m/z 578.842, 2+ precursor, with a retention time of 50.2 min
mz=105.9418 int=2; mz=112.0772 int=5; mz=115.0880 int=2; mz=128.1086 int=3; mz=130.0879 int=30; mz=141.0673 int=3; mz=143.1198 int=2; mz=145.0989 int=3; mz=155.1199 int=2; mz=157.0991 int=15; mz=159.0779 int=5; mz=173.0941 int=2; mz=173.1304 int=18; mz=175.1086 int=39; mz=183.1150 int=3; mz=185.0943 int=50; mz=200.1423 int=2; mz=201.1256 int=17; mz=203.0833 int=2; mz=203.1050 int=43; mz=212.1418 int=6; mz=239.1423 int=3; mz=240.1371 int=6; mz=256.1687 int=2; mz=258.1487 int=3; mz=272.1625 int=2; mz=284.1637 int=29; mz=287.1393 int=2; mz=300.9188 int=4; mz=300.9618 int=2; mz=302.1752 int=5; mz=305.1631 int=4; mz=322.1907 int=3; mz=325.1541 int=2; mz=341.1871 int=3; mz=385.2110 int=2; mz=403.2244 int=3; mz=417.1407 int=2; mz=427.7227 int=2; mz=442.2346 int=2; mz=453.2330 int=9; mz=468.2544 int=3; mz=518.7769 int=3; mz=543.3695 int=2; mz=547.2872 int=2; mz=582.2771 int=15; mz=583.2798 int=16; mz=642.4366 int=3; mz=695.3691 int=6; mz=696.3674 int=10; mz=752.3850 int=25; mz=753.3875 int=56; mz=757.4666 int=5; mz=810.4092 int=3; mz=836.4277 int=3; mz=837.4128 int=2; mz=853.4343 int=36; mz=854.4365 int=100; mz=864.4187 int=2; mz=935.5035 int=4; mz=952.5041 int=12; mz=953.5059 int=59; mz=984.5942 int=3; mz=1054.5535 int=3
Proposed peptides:
1. TANIDVLVVRG: 90%
Protein: Universal stress protein (KII88_08655, A0AB35G1F1)
Position in protein: 137-147
Protein's organism: Leuconostoc gelidum
Marked peaks: 145.10: a2, 173.09: b2, 287.14: b3, 543.37: y5, 642.44: y6, 757.47: y7, 984.59: y9

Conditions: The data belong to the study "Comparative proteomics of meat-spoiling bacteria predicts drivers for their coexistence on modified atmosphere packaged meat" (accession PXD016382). Conditions of this sample: material: bacterial cells; medium: meat simulation medium; time: exponential growth phase. The sample was digested using trypsin. Acquired on Q Exactive HF-X with HCD.